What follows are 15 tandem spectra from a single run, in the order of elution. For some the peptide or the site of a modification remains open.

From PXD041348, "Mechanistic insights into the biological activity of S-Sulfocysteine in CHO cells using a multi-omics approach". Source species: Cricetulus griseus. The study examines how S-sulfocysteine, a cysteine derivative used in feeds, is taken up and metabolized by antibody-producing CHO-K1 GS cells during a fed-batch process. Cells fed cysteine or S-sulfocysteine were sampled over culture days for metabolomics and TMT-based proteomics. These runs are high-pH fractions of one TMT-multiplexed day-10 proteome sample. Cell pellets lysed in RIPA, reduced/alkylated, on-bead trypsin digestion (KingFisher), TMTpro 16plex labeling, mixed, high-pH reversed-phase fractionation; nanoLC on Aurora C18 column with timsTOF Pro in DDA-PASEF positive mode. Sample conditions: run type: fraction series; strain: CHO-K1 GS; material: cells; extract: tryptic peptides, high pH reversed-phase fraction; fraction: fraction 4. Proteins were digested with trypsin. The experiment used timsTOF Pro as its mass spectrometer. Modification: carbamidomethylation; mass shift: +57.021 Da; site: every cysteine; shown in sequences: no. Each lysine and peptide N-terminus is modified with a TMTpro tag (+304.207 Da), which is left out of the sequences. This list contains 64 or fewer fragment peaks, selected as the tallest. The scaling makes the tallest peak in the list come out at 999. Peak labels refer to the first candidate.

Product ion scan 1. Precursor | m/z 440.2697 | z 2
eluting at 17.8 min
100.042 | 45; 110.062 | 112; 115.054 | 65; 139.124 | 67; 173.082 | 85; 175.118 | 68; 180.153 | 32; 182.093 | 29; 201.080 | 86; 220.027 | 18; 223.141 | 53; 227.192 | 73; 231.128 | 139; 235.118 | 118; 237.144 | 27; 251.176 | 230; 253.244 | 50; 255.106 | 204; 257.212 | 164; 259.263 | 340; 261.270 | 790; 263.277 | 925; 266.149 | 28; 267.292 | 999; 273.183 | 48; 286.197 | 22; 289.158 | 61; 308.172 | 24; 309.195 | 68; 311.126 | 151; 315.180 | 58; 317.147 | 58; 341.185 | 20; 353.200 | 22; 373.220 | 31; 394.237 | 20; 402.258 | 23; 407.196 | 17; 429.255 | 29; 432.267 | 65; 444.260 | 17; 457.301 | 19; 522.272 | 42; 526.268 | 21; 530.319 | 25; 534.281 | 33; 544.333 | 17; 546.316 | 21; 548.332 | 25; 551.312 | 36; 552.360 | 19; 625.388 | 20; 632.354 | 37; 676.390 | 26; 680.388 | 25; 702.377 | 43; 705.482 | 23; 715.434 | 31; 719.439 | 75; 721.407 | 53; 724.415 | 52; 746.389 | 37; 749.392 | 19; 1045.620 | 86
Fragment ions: no assignments
Proposed sequence: no peptide assigned

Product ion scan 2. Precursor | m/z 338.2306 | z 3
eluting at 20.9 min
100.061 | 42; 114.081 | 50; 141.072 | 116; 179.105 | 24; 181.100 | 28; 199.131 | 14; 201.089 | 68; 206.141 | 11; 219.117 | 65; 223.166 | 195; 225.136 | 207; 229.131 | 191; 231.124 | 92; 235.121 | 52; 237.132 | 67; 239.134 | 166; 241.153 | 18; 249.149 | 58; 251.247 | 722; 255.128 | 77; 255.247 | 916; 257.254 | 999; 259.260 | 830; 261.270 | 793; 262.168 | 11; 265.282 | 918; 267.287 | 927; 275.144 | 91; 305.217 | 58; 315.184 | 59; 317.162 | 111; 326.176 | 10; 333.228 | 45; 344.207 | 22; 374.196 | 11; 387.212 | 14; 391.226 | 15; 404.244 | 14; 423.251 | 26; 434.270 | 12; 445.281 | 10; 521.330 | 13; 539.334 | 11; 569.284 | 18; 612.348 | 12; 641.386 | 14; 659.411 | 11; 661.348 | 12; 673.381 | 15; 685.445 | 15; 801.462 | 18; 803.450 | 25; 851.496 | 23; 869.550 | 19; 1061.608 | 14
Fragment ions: no assignments
Proposed sequence: no reliable match

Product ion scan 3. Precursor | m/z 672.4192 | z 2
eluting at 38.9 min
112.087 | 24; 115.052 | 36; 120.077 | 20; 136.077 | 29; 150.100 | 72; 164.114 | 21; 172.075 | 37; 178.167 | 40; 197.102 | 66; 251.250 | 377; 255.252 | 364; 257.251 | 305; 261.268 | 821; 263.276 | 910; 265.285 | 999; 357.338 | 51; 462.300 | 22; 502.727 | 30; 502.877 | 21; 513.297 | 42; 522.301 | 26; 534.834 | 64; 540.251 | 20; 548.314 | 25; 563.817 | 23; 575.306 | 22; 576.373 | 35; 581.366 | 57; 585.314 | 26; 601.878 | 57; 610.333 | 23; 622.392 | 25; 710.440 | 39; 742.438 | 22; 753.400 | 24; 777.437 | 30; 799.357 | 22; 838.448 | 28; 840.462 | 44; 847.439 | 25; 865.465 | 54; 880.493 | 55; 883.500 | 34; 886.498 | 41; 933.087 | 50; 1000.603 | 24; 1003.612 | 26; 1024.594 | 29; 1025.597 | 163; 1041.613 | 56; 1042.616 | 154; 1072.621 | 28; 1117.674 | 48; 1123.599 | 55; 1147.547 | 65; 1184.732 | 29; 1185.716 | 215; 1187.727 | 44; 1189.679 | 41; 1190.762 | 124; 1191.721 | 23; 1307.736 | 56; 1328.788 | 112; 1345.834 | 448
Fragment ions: no assignments
Proposed sequence: no confident match

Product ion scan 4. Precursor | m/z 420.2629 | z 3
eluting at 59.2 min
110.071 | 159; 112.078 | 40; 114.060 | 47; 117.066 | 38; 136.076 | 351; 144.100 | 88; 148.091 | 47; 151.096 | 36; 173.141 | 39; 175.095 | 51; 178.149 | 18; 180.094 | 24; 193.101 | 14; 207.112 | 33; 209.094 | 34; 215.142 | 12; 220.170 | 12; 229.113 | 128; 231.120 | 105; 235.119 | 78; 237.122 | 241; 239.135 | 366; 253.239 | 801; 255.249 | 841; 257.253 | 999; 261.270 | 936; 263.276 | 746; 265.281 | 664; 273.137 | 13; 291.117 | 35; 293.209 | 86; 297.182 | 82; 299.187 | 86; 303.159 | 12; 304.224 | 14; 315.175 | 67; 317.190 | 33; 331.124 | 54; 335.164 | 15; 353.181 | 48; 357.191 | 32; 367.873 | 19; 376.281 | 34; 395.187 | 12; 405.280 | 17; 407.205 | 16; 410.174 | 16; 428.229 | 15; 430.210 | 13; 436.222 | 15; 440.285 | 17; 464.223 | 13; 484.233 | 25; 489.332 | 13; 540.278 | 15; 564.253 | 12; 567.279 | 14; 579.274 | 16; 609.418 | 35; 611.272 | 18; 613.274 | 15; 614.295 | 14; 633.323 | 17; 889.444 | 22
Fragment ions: no assignments
Proposed sequence: none found

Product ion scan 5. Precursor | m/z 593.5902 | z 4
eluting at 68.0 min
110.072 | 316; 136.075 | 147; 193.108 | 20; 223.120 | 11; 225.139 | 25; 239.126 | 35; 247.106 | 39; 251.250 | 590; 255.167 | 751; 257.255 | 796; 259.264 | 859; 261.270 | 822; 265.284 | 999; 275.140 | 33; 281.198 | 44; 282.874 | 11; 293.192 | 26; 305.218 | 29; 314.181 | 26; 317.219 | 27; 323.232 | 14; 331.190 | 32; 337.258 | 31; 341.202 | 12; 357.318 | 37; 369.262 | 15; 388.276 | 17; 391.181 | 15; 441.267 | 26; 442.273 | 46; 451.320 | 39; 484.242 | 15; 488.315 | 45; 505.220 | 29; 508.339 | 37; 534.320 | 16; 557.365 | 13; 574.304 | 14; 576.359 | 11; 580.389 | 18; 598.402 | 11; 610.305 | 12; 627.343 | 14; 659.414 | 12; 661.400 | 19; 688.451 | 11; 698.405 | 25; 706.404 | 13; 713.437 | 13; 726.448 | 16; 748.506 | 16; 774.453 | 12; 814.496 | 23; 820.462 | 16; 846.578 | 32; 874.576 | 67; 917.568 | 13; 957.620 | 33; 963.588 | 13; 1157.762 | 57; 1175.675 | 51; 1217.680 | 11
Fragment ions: no assignments
Proposed sequence: unknown

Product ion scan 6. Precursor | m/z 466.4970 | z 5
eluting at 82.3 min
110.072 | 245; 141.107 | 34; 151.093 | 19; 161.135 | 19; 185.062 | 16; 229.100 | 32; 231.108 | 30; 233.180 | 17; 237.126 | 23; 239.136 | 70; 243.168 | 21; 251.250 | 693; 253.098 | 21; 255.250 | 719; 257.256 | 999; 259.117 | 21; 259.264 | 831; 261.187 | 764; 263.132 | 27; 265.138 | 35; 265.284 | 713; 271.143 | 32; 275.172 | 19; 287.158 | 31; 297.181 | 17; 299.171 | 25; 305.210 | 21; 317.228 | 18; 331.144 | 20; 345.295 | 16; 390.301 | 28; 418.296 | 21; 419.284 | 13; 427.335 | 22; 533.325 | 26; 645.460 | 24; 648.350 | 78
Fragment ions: no assignments
Proposed sequence: not identified

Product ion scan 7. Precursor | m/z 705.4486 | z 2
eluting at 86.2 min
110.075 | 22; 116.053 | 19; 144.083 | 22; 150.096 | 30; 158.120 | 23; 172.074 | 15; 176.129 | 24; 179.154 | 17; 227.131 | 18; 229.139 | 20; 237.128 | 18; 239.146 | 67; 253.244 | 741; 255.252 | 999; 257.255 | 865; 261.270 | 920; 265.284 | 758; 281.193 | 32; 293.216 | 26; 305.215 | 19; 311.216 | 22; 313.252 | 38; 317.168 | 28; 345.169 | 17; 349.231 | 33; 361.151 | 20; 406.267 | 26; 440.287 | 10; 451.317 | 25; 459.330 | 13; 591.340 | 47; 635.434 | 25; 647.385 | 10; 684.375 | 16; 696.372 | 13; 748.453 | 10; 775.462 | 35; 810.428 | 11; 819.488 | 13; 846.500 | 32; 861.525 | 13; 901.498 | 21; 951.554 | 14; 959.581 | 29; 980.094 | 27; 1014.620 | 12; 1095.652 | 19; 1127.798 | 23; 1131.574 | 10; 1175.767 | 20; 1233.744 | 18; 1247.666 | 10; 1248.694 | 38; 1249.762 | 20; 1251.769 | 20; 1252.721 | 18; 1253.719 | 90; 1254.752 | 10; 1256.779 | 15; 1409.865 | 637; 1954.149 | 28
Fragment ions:
| m/z | ion |
|---|---|
| 451.317 | y(1)+ |
| 635.434 | y(3)+ |
| 406.267 | b(1)+ |
| 591.340 | b(3)+ |
| 775.462 | b(5)+ |
| 846.500 | b(6)+ |
| 959.581 | b(7)+ |
| 305.215 | intact tag |
Proposed sequence: TGQLAAIK (50%); alternatively none of these (50%)

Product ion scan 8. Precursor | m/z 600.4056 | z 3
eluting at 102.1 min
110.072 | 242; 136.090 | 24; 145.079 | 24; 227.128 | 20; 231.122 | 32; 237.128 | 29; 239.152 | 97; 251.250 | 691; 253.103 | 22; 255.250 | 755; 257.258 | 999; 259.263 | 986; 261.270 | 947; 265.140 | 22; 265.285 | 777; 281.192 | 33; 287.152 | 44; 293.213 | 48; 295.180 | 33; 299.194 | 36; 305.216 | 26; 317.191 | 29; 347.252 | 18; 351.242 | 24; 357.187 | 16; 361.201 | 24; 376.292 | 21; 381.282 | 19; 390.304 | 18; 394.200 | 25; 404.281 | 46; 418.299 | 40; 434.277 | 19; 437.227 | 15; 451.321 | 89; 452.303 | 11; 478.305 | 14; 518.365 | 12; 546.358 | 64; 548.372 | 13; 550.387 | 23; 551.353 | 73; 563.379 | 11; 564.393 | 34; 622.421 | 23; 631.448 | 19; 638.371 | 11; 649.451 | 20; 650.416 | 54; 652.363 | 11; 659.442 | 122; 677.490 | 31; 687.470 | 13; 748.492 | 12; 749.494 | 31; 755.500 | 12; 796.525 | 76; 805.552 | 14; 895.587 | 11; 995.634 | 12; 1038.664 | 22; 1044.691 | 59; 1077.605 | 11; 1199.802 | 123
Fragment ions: no assignments
Proposed sequence: not identified

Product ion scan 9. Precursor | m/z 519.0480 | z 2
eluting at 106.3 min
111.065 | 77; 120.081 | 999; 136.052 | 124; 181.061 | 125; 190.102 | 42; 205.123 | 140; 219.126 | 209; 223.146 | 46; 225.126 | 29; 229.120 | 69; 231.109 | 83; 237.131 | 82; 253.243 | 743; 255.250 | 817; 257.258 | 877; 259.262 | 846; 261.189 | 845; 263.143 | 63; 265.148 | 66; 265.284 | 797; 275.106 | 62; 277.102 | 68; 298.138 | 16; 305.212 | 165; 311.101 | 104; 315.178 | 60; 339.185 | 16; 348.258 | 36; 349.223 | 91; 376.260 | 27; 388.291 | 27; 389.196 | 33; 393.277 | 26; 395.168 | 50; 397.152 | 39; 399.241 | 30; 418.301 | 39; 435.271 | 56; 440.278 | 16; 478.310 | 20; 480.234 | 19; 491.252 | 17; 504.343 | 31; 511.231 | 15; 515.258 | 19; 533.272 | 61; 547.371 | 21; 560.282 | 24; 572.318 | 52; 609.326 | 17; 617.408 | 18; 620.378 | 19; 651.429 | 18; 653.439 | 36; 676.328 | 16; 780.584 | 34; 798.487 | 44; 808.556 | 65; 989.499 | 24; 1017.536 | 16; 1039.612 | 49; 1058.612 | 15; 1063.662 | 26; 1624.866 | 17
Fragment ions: no assignments
Proposed sequence: unidentified

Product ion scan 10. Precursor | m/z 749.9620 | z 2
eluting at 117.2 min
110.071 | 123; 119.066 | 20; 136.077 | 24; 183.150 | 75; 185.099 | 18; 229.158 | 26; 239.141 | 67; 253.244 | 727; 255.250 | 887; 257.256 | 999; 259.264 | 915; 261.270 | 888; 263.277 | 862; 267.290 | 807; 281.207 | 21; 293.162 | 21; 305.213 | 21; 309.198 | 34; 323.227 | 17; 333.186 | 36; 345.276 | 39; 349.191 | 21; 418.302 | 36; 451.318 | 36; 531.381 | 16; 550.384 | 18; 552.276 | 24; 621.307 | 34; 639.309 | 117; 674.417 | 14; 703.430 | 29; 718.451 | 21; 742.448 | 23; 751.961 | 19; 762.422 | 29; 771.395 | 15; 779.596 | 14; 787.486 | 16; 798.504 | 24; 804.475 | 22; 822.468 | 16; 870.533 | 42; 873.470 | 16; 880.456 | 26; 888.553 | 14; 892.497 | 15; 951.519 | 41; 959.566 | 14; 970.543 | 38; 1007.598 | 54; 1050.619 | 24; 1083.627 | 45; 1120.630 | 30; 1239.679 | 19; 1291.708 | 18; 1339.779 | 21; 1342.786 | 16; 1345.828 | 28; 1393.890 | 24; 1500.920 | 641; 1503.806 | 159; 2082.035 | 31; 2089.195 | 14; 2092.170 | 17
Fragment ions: no assignments
Proposed sequence: no confident match

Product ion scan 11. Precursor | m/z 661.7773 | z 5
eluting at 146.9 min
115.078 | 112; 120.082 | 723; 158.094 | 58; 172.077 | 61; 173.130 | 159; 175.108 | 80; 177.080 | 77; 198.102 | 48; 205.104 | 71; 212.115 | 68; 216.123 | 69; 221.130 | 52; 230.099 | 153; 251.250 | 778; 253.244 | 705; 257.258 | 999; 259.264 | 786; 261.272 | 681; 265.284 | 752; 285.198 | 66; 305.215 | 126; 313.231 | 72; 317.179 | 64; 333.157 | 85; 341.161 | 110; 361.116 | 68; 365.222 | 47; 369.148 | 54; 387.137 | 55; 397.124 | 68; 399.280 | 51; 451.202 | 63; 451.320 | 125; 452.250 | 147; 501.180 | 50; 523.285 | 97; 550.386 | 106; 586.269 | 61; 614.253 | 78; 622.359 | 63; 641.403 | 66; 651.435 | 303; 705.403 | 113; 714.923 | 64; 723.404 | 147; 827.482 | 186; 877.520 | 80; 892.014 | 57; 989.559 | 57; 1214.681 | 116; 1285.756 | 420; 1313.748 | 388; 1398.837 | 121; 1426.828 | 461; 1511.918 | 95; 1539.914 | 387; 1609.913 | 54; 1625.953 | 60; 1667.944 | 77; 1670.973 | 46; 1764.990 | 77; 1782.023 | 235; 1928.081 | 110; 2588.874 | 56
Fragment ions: no assignments
Proposed sequence: not identified

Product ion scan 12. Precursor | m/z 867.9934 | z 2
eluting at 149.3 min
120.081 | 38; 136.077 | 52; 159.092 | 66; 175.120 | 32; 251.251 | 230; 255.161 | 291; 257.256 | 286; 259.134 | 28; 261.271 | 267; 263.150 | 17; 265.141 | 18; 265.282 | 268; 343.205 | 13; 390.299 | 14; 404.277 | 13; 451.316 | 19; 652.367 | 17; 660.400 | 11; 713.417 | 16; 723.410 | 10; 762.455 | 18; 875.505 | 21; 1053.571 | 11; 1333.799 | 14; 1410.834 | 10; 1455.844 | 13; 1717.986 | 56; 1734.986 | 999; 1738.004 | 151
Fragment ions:
| m/z | ion |
|---|---|
| 175.120 | y(1)+ |
| 660.400 | b(3)+ |
| 390.299 | a(1)+ |
| 1734.986 | prec+ |
| 136.077 | Y immonium |
| 159.092 | W immonium |
Proposed sequence: LNQVELPYWLR (40%); alternatively none of these (60%)

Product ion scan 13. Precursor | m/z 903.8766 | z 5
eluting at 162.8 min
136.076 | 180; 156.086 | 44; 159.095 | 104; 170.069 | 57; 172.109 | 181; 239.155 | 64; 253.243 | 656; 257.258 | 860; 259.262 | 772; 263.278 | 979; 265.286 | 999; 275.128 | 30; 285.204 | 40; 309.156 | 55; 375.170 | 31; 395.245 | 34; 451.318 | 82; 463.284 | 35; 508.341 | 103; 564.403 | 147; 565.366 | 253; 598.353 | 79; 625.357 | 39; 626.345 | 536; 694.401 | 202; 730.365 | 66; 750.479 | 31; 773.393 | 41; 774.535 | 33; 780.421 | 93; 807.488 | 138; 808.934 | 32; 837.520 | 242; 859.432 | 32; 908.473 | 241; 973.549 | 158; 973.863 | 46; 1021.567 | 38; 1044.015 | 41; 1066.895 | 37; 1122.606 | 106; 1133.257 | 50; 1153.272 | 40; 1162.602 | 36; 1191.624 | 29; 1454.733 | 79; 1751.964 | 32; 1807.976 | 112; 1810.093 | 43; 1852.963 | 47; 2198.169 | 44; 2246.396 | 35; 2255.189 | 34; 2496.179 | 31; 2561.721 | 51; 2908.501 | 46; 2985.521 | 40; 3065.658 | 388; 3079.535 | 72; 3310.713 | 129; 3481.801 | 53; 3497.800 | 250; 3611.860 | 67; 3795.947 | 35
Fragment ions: no assignments
Proposed sequence: unknown

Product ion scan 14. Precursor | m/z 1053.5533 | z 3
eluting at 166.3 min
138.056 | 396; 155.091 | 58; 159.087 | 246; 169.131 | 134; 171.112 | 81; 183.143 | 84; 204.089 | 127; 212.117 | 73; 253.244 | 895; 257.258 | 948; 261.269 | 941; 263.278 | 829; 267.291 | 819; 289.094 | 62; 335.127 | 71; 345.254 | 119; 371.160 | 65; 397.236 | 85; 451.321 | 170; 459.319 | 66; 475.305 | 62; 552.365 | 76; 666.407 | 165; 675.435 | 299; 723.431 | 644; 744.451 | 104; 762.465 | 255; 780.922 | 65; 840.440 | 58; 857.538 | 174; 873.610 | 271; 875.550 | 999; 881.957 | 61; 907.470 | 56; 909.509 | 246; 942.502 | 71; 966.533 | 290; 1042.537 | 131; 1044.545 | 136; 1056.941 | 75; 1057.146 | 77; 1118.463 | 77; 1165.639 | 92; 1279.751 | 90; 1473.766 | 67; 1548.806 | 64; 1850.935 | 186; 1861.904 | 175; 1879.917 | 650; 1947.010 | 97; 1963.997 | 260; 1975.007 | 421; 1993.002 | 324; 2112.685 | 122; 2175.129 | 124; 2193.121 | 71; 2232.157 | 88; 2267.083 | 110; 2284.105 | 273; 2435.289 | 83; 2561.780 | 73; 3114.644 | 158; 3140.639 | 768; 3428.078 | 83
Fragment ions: no assignments
Proposed sequence: unassigned

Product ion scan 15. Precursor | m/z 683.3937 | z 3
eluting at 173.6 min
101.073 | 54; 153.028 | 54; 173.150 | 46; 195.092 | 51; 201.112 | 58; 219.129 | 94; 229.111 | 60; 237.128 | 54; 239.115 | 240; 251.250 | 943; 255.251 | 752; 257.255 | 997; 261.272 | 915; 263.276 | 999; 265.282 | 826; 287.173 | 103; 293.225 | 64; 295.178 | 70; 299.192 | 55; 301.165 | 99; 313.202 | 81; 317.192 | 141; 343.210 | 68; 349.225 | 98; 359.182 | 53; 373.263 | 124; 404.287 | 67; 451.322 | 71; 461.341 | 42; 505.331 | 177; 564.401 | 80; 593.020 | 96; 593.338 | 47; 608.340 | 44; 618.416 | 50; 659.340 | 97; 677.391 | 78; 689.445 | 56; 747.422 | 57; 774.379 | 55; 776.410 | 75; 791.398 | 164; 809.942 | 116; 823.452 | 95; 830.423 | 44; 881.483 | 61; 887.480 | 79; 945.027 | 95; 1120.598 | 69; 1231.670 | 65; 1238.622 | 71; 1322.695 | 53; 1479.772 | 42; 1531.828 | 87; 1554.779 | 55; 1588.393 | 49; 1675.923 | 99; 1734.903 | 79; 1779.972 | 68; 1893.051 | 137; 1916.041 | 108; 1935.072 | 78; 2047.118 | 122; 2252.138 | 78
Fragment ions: no assignments
Proposed sequence: no peptide assigned